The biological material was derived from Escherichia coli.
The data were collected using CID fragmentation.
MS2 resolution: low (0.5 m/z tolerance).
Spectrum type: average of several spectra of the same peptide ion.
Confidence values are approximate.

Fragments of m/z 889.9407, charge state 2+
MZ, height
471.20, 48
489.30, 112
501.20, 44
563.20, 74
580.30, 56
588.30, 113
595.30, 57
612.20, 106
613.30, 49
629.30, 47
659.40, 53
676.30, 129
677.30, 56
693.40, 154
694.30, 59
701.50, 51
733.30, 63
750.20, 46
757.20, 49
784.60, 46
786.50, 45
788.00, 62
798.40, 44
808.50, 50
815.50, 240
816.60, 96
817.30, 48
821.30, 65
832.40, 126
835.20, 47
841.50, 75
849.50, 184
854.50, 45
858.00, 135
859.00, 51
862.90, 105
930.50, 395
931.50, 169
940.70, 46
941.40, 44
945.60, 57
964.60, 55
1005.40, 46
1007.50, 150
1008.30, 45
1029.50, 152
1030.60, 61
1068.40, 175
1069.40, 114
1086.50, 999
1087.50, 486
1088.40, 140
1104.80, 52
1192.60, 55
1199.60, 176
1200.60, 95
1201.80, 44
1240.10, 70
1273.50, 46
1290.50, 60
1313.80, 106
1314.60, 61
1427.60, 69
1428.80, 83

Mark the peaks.
m/z 489.30: y4
m/z 588.30: y5 +V
m/z 701.50: y6 +L
m/z 815.50: y7 +N
m/z 930.50: y8 +D
m/z 1029.50: y9 +V
m/z 1086.50: y10 +G
m/z 1199.60: y11 +L
m/z 1313.80: y12 +N
m/z 788.00: y14++ +FN
m/z 580.30: b5
m/z 693.40: b6 +L
m/z 750.20: b7 +G
m/z 849.50: b8 +V
m/z 964.60: b9 +D
m/z 1290.50: b12 +NLV
m/z 471.20: y4-H2O
m/z 798.40: y7-NH3
m/z 563.20: b5-NH3
m/z 676.30: b6-NH3
m/z 733.30: b7-NH3
m/z 832.40: b8-NH3
m/z 1273.50: b12-NH3
m/z 677.30: b6-NH3 isotope
m/z 694.30: b6 isotope
m/z 931.50: y8 isotope
m/z 1030.60: y9 isotope
m/z 1087.50: y10 isotope
m/z 1200.60: y11 isotope

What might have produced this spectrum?
M[Oxidation]GFNNLGVDNLVENVK
Assignment confidence: 99%

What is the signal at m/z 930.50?
The m/z 930.50 peak is y8, meaning the last 8 residues (DNLVENVK), charge 1+.

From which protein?
Dihydroorotate dehydrogenase (quinone) (pyrD, P0A7E1), residues 113 to 128.

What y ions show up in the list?
y4, y5, y6, y7, y8, y9, y10, y11, y12 and y14.